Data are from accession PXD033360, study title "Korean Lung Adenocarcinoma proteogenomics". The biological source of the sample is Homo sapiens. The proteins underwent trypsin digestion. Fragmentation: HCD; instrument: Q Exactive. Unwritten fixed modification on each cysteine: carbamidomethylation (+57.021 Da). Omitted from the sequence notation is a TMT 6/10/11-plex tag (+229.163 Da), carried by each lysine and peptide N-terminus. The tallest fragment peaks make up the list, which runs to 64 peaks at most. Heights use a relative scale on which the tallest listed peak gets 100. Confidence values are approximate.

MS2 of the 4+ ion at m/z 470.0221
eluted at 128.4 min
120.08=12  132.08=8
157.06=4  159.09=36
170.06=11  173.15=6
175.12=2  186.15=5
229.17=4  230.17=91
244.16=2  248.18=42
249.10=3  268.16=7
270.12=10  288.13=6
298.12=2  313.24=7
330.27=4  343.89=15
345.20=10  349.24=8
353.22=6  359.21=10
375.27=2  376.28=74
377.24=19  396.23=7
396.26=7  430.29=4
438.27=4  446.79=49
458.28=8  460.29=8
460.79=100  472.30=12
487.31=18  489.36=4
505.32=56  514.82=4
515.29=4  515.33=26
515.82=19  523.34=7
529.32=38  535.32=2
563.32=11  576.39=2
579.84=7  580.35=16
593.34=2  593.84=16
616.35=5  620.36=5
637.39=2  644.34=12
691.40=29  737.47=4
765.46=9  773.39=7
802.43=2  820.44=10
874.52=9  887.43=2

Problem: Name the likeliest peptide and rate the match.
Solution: FWKHEWEK
Match probability: 99%

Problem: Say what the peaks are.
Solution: immonium F (120.08), immonium W (159.09), tag ion (230.17), y2-H2O 2+ (244.16), a1 (349.24), b4 3+ (353.22), y1 (376.28), b1 (377.24), b5 3+ (396.23), b3 2+ (460.79), y2-H2O (487.31), y2 (505.32), b4 2+ (529.32), a2 (535.32), b2 (563.32), b5 2+ (593.84), y3 (691.40), y4-H2O (802.43), y4 (820.44)

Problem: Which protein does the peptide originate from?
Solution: Ribonuclease T2 (RNASET2, O00584), residues 110 to 117.